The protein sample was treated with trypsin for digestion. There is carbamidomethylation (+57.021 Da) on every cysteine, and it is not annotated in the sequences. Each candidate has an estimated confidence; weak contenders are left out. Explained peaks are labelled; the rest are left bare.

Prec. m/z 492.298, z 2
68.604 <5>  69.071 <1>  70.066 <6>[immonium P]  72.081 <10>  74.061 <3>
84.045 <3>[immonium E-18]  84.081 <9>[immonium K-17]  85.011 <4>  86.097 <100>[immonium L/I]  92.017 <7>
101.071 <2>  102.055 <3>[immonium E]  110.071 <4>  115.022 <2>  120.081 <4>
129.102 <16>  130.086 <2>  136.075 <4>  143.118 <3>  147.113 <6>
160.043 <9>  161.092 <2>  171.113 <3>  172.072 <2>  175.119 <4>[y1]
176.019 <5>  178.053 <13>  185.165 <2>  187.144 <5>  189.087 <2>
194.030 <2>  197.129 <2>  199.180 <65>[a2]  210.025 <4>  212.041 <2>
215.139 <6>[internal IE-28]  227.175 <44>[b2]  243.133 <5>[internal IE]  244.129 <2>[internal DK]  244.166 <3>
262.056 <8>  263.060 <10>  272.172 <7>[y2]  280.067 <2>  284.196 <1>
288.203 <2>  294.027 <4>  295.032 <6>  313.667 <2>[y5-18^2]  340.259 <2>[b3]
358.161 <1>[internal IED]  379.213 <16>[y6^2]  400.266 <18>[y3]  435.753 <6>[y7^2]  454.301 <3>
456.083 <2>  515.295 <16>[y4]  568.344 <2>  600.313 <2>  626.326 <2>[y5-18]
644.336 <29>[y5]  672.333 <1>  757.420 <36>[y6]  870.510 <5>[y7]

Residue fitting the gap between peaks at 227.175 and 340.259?
The residue mass of leucine or isoleucine (L/I) is 113.084, which matches the gap of 113.084.

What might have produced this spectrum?
LLIEDKPR
Match probability: 0.99

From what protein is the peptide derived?
Small ribosomal subunit protein uS3c (rps3, P56798), residues 83 to 90.